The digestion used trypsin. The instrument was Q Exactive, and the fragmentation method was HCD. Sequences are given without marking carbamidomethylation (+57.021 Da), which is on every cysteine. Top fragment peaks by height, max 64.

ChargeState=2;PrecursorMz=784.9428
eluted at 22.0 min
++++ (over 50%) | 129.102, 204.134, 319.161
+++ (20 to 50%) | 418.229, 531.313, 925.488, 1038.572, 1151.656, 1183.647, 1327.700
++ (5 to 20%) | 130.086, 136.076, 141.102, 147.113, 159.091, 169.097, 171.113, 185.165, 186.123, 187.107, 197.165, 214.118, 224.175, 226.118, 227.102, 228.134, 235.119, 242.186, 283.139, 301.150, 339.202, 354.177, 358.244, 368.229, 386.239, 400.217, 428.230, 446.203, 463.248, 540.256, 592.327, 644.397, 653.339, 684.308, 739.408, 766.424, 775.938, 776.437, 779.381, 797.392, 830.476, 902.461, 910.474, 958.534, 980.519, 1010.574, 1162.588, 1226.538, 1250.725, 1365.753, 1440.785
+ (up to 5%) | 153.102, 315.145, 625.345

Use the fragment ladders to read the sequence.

The precursor, m/z 784.9428 with charge state 2+, has neutral mass 1567.871 Da.

From the C-terminus, the y series, with water plus one proton (19.018) as its origin:
y1 147.113: +128.095 = K
y2 204.134: +57.021 = G
y3 319.161: +115.027 = D
y4 418.229: +99.068 = V
y5 531.313: +113.084 = L/I
y6 644.397: +113.084 = L/I
y7 830.476: +186.079 = W
y 958.534: +128.058 = a gap that may be Q, or A + G (this step gives no order)
y 1183.647: +225.113 = a gap that may be P + Q (this step gives no order)
y 1327.700: +144.053 = a gap that may be G + S (this step gives no order)
y 1440.785: +113.085 = L/I
Subtracting the last y ion from MH+: 128.09 = K

b ions read from the N-terminal end; the starting point is a proton (1.007):
b2 242.186: +241.179 = a gap that may be K + L/I (this step gives no order)
b4 386.239: +144.053 = a gap that may be G + S (this step gives no order)
b 739.408: +353.169 = an unread stretch
b 925.488: +186.080 = W
b 1038.572: +113.084 = L/I
b 1151.656: +113.084 = L/I
b 1250.725: +99.069 = V
b 1365.753: +115.028 = D
Mass difference, last b ion to MH+ minus H2O: 185.11 = a gap that may be G + K (this step gives no order)

That gives KL<144.053><225.113><128.058>WLLVDGK; these steps do not settle the rest. Leu and Ile weigh the same, so both are written L.

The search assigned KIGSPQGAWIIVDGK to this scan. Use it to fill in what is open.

GS weighs 144.053, for the gap of 144.053.
PQ weighs 225.111, for the gap of 225.113.
GA weighs 128.059, for the gap of 128.058.
The whole peptide comes to 1567.872 Da, against 1567.871 measured.

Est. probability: 99%
Annotation:
y(1)-H2O: 129.10
y(2): 204.13
y(3): 319.16
y(4): 418.23
y(11): 1183.65
b(10): 1038.57
y(5): 531.31
y(13): 1327.70
b(9): 925.49
b(11): 1151.66
y(1): 147.11
int. PQGAWI: 653.34
imm W: 159.09
b(13): 1365.75
y(2)-H2O: 186.12
b(4): 386.24
y(9): 958.53
a(4): 358.24
int. PQ: 226.12
y(6): 644.40
prec-H2O++ 13C: 776.44
b(8): 739.41
y(1)-NH3: 130.09
b(4)-H2O: 368.23
int. IG: 171.11
b(12): 1250.73
y(11)++: 592.33
y(7): 830.48
int. PQGAW: 540.26
int. PQG: 283.14
int. PQGA: 354.18
y(3)-H2O: 301.15
prec-H2O++: 775.94
b(2): 242.19
y(14): 1440.79
int. GAWI: 428.23
b(2)-H2O: 224.18
y(4)-H2O: 400.22
a(10): 1010.57
b(9)++: 463.25
y(2)-NH3: 187.11
int. GAW: 315.15